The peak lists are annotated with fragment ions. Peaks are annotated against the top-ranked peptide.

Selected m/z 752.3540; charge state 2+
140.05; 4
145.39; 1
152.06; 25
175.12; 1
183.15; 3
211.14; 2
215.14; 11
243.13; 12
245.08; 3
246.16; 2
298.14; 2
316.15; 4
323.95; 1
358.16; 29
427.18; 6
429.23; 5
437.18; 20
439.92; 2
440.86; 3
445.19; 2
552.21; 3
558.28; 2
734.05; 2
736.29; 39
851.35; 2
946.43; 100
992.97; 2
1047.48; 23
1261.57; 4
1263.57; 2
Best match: not identified

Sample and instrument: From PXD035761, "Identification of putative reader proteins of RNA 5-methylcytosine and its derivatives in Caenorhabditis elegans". The sample originates from Caenorhabditis elegans. Sample conditions: material: whole worm lysate, RNA bait pulldown; time: gravid adult; medium: NGM plates with E. coli HB101. The protease used was trypsin. The measurements were made on Q Exactive. Multiply charged fragments may be listed at their singly charged m/z, since the data were charge-deconvoluted.